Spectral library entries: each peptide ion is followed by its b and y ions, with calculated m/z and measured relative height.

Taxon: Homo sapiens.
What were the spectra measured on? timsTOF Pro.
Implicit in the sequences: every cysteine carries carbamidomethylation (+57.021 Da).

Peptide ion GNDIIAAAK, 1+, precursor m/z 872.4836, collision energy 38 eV
287.099 9 b3
360.224 80 y4
400.183 100 b4
513.267 72 b5
655.341 47 b7

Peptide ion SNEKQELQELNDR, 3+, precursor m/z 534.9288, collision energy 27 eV
331.125 35 b3
459.220 15 b4
517.273 31 y4
587.278 45 b5
636.831 40 y10++
646.315 52 y5
716.321 61 b6
774.374 100 y6
829.405 25 b7
887.458 17 y7
957.464 29 b8
1086.506 19 b9

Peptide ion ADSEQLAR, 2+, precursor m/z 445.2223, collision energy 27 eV
359.240 76 y3
487.299 100 y4
616.341 54 y5
703.373 66 y6
818.400 24 y7

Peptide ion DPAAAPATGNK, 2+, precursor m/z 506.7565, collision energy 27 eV
261.156 10 y2
284.124 8 b3
318.177 22 y3
355.161 42 b4
419.225 18 y4
426.198 26 b5
490.262 25 y5
587.315 100 y6
594.288 8 b7
658.352 55 y7
729.389 34 y8
800.426 33 y9

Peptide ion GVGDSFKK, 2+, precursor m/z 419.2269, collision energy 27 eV
275.208 87 y2
422.276 15 y3
509.308 62 y4
624.335 54 y5
681.357 100 y6
691.341 28 b7
780.425 37 y7

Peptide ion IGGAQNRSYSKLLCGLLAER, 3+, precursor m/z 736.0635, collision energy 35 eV
488.283 21 y4
638.344 100 b12++
658.388 18 y6
774.901 37 b14++
803.412 36 b15++
818.419 56 y7
859.954 21 b16++
931.503 37 y8
947.469 38 b9
952.015 27 b18++
1016.536 17 b19++
1034.501 15 b10
1044.587 26 y9
1047.050 24 y19++
1162.596 19 b11

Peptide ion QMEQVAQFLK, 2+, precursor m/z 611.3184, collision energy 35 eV
260.106 13 b2
260.197 31 y2
389.149 15 b3
407.265 72 y3
517.208 13 b4
535.324 25 y4
606.361 23 y5
616.276 10 b5
687.313 33 b6
705.429 86 y6
815.372 13 b7
833.488 100 y7
962.440 7 b8
962.531 52 y8
1075.524 12 b9
1093.571 10 y9